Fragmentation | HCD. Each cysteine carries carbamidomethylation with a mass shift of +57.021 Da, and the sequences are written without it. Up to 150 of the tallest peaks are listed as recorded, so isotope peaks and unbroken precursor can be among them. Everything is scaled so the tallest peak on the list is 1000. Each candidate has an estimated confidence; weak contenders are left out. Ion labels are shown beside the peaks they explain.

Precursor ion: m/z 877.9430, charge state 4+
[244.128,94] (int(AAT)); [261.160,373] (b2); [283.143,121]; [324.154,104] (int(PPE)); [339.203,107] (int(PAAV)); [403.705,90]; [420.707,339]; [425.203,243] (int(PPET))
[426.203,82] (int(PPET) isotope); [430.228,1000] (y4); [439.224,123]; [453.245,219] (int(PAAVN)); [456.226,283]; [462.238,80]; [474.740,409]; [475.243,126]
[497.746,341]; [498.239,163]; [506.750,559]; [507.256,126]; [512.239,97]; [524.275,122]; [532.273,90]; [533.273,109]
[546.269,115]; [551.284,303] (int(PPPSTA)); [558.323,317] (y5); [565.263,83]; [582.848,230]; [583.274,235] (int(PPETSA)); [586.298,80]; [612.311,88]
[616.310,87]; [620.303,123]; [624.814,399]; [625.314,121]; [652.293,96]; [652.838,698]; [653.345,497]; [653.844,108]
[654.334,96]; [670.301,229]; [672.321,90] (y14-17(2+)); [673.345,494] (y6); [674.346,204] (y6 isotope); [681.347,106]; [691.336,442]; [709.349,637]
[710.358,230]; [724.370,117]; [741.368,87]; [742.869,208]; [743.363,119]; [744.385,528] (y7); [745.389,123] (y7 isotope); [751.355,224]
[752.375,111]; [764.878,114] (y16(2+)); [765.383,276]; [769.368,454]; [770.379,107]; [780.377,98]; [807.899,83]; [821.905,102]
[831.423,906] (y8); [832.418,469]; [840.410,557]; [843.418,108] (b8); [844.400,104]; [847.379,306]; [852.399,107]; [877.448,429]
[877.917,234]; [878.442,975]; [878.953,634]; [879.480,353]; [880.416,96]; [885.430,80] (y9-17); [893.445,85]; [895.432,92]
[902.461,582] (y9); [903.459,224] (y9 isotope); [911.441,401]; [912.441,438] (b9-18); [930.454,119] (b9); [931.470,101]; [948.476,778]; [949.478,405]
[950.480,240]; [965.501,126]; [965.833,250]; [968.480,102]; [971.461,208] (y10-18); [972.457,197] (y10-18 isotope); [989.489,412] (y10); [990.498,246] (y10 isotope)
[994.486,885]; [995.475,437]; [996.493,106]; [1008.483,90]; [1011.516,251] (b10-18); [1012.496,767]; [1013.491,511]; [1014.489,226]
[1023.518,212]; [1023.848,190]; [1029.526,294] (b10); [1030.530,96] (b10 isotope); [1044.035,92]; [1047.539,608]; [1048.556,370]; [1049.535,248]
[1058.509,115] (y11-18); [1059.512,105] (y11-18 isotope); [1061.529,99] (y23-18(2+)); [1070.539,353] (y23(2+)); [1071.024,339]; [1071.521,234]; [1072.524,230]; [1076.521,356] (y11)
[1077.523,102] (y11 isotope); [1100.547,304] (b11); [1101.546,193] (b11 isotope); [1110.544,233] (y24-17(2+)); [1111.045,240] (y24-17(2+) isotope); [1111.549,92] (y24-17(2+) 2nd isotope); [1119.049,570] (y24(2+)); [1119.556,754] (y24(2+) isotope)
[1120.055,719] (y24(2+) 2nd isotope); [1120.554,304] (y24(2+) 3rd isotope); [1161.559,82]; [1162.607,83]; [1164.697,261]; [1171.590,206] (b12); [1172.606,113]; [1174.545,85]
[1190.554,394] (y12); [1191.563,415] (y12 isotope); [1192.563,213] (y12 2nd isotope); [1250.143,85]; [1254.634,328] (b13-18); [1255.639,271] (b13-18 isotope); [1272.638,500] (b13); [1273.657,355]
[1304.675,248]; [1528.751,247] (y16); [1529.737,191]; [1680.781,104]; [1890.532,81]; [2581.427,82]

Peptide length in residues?
37 amino acid residues.

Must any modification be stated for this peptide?
No modifications to list.

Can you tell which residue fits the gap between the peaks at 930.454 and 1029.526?
The step is 99.072; valine (V) has residue mass 99.068 and matches it.

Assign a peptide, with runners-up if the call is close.
IFPPETSASVAATPPPSTASAPAAVNSSASADKPLSN
Certainty: 99%